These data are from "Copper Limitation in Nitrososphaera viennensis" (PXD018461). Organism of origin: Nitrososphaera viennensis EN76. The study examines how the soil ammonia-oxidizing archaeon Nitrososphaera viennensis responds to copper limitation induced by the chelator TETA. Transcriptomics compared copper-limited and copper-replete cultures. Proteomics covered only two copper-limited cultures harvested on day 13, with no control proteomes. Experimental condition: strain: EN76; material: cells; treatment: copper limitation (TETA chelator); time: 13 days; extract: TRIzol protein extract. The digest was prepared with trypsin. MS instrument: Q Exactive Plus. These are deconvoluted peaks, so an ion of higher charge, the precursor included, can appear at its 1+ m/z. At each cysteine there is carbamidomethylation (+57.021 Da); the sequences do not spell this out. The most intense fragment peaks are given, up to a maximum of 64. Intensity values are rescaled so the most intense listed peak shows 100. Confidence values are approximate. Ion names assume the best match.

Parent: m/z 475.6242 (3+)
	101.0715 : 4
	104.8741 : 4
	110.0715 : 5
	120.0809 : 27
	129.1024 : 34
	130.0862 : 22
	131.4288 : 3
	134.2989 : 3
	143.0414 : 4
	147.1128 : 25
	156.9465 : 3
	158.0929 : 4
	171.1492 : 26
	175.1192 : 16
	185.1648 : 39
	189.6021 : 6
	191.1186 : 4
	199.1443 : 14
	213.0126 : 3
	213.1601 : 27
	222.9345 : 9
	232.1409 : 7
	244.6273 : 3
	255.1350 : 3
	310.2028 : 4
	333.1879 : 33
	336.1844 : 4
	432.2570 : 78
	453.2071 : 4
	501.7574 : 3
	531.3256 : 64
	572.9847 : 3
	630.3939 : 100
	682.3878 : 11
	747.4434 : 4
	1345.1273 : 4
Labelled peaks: 101.0715 is immonium Q, 158.0929 is y1-NH3, 171.1492 is int(VV-CO), 175.1192 is y1, 185.1648 is a2, 199.1443 is int(VV), 213.1601 is b2, 232.1409 is y2, 333.1879 is y3, 432.2570 is y4, 531.3256 is y5, 630.3939 is y6, 682.3878 is b7
Suggested sequence: VLIGQNGIVVVTGR - 99%
Error: -0.2 ppm
Bonds covered: 8 of 13
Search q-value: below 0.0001
Protein: Exosome complex RNA-binding protein (ecr, A0A060HLZ5)
Residues: 121-134
Species: Nitrososphaera viennensis
Measured neutral mass: 1423.851 Da